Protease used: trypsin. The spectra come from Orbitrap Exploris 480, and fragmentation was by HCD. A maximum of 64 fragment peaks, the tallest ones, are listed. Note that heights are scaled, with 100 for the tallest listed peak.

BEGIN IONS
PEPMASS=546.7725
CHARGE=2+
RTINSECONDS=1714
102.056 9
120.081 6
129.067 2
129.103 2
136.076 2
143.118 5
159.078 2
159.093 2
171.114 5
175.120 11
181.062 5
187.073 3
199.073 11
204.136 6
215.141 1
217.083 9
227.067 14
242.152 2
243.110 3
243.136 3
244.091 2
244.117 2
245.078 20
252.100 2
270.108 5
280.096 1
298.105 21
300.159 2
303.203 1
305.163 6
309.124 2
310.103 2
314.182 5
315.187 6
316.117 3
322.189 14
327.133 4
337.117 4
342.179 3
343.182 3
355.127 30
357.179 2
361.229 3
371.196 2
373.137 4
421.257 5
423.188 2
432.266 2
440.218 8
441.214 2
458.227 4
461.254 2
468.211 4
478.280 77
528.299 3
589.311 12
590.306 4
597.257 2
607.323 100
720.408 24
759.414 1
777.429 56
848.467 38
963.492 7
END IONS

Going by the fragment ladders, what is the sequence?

The precursor ion (m/z 546.7725, charge 2+) has a neutral mass of 1091.530 Da.

Reading the y ions from the C-terminus, with water plus a proton (19.018) as the start:
y1 175.120: +156.102 = R
y2 322.189: +147.069 = F
y3 421.257: +99.068 = V
y4 478.280: +57.023 = G
y5 607.323: +129.043 = E
y6 720.408: +113.085 = L/I
y7 777.429: +57.021 = G
y8 848.467: +71.038 = A
y9 963.492: +115.025 = D
Step from the last y ion to MH+: 129.05 = E

The b-ion series, read from the N-terminus, with a start of 1.007 (one proton):
b2 245.078: +244.071 = possibly D + E, or M(+15.99) + P
b3 316.117: +71.039 = A
b4 373.137: +57.020 = G

The peptide in the match is EDAGLEGVFR, at 1091.525 Da by calculation. The steps do not tell L from I, so the letters chosen there are not shown by the ladders.

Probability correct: 0.99
Interpreted peaks:
* 102.06 = a_1
* 120.08 = imm. F
* 129.07 = internal-AG
* 143.12 = internal-GL-28
* 159.08 = internal-DA-28
* 171.11 = internal-GL
* 175.12 = y_1
* 187.07 = internal-DA
* 215.14 = internal-LE-28
* 217.08 = a_2
* 227.07 = b_2-18
* 242.15 = internal-AGL
* 243.14 = internal-LE
* 245.08 = b_2
* 298.11 = b_3-18
* 300.16 = internal-GLE
* 305.16 = y_2-17
* 316.12 = b_3
* 322.19 = y_2
* 355.13 = b_4-18
* 357.18 = internal-DAGL
* 371.20 = internal-AGLE
* 373.14 = b_4
* 421.26 = y_3
* 461.25 = y_4-17
* 468.21 = b_5-18
* 478.28 = y_4
* 589.31 = y_5-18
* 597.26 = b_6-18
* 607.32 = y_5
* 720.41 = y_6
* 759.41 = y_7-18
* 777.43 = y_7
* 848.47 = y_8
* 963.49 = y_9